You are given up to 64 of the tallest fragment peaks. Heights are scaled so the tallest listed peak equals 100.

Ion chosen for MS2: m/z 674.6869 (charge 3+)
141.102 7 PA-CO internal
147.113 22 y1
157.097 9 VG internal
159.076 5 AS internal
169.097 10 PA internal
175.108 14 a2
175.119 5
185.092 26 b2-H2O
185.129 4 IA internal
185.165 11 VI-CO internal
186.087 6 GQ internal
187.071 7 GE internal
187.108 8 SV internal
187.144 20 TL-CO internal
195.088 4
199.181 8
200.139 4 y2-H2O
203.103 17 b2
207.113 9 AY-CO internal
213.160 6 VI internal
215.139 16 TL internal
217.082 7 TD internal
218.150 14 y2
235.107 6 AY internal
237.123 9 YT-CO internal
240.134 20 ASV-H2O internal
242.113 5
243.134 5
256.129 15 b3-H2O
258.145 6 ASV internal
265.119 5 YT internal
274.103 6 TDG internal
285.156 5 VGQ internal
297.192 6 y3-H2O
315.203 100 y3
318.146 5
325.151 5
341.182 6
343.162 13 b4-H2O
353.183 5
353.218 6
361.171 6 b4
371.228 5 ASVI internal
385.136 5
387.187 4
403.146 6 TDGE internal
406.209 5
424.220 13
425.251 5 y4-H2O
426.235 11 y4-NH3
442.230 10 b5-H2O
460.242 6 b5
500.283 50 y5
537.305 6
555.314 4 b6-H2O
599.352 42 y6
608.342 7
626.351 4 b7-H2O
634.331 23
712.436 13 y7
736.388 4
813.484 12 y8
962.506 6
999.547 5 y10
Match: TTASVIAYTDGETLVGQPAK
Assignment confidence: firm, 99%
Runners-up: none found
PTMs: none
Elemental formula: C88H144N22O32
Monoisotopic mass: 2021.0317 Da
Mass error: +3.5 ppm
Cleavages seen: 11 of 19
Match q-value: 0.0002
From protein: Chaperone protein DnaK (dnaK, A0AAW4BBY5)
Precursor neutral mass: 2021.039 Da
Residues the ladder does not order: A3-S4, I6-D10, G11-E12, G16-Q17

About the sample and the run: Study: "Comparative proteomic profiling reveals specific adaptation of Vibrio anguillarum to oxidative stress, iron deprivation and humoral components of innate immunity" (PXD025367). This one is from Vibrio anguillarum. Enzyme: trypsin. Recorded with HCD fragmentation (instrument: Q Exactive).